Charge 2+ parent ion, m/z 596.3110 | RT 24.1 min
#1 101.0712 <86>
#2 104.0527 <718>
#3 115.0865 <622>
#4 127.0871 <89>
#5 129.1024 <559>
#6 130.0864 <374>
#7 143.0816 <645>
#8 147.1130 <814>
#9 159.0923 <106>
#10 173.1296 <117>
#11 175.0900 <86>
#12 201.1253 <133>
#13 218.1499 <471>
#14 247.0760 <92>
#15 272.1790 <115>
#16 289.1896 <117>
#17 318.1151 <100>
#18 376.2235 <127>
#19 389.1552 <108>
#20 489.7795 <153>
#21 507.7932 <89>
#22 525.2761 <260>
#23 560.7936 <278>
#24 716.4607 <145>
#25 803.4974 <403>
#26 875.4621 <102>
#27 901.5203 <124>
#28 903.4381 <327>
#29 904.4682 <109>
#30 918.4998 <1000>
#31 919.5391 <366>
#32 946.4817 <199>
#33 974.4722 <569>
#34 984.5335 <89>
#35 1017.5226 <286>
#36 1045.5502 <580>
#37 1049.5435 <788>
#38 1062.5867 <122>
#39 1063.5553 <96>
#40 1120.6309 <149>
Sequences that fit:
1. AAMDSARLSAAK	99%
Modified residues: none
Formula: C48H86N16O17S
Precursor mass error: -0.3 ppm
Intensity explained: 71%
Cleavages seen: 8 of 11
Protein match: Proteasome adapter and scaffold protein ECM29 (ECPAS, Q5VYK3)
Location: 1325-1336
Species: Homo sapiens
Residues the ladder does not order: S5-L8
Fragment matches:
M immonium	104.05
a(2)	115.09
y(1)-H2O	129.10
y(1)-NH3	130.09
b(2)	143.08
y(1)	147.11
y(2)-NH3	201.13
y(2)	218.15
MD internal	247.08
y(3)	289.19
AMD internal	318.12
y(4)	376.22
b(4)	389.16
y(10)++	525.28
y(11)++	560.79
b(9)	903.44
y(9)	918.50
a(10)	946.48
b(10)	974.47
y(10)	1049.54

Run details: The specimen is from Homo sapiens. enzyme=trypsin. Fragmented using HCD.